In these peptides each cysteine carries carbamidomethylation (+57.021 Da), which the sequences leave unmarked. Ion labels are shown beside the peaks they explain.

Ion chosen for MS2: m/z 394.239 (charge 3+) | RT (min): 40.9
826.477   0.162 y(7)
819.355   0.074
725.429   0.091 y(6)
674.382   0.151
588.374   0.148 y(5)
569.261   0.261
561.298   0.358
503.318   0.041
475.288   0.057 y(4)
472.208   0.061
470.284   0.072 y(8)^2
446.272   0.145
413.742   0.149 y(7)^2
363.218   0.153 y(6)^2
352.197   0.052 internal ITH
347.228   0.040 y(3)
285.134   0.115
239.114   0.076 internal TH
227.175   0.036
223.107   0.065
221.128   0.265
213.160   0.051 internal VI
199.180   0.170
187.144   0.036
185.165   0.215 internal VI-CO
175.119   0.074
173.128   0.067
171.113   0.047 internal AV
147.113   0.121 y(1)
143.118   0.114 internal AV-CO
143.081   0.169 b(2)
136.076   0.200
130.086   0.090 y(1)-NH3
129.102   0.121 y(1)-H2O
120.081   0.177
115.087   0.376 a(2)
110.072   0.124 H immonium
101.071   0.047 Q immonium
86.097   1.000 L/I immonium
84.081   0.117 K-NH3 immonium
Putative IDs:
- AAVITHLQSLK, probability 0.99
Theoretical neutral mass: 1179.6976 Da
Intensity explained: 61%
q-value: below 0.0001
Order not fixed by the main ion series: S9-L10

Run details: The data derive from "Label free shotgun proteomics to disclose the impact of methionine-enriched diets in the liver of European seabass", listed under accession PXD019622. The specimen is from Dicentrarchus labrax. Recorded for this sample: material: liver; time: 85 days of feeding. The proteins were cleaved with trypsin. Which instrument? Q Exactive.